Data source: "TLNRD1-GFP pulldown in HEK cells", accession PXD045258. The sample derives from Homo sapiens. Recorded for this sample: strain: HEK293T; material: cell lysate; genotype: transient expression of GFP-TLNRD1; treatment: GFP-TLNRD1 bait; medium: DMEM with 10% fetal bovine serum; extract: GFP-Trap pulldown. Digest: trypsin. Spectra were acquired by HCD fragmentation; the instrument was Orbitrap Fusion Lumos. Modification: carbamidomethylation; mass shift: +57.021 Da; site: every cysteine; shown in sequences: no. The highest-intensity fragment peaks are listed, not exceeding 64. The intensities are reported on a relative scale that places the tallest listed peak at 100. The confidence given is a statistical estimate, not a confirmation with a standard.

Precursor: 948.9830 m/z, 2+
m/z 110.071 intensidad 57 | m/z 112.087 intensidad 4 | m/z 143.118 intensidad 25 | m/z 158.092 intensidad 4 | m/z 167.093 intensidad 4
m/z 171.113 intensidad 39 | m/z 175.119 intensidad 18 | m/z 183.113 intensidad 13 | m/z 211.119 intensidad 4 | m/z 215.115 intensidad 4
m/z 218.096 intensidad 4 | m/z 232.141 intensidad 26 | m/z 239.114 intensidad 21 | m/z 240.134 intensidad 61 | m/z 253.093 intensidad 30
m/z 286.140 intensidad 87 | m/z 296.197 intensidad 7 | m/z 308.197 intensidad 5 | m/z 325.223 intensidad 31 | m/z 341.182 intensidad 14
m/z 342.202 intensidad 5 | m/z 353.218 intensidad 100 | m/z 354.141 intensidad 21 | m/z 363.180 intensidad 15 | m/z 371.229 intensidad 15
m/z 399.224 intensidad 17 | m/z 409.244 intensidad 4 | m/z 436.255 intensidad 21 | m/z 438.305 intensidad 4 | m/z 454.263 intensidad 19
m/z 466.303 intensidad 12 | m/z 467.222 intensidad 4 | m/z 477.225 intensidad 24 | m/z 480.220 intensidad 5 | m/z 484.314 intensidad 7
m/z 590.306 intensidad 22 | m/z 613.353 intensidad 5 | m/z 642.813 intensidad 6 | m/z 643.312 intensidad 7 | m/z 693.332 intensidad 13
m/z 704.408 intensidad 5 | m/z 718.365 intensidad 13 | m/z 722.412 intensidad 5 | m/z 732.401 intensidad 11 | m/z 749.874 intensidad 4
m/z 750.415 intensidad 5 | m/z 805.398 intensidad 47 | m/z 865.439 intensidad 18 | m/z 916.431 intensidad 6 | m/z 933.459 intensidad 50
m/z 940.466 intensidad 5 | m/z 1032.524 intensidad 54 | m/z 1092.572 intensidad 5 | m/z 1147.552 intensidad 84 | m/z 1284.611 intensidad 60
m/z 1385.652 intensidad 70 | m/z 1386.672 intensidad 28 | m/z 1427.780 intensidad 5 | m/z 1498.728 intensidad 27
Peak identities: 175.119 y1+ +R, 232.141 y2+ +G, 363.180 y3+ +M, 477.225 y4+ +N, 590.306 y5+ +L, 718.365 y6+ +Q, 805.398 y7+ +S, 933.459 y8+ +Q, 1032.524 y9+ +V, 1147.552 y10+ +D, 1284.611 y11+ +H, 642.813 y11++, 1385.652 y12+ +T, 693.332 y12++, 1498.728 y13+ +L, 749.874 y13++, 171.113 b2+ +GL, 286.140 b3+ +S[Formyl], 399.224 b4+ +I, 613.353 b6+ +LT, 750.415 b7+ +H, 865.439 b8+ +D, 1092.572 b10+ +VQ, 158.092 y1-NH3+, 215.115 y2-NH3+, 916.431 y8-NH3+, 732.401 b7-H2O+, 143.118 a2+, 371.229 a4+, 940.466 parent-NH3++, 211.119 int TH-CO, 239.114 int TH, 253.093 int HD, 342.202 int LS[Formyl]I, 354.141 int THD, 467.222 int LTHD, 480.220 int HDVQ, 110.071 imm. H, 112.087 imm. R-NH3, 643.312 y11++ iso1
Peptide call: GLS[Formyl]ILTHDVQSQLNMGR
P(correct): 75%
Other candidates: [Formyl]-GLSILTHDVQSQLNMGR (prob. 10%); anything else (prob. 15%)
Protein: Talin rod domain-containing protein 1 (TLNRD1, Q9H1K6); Organism: Homo sapiens; Measured neutral mass: 1895.951 Da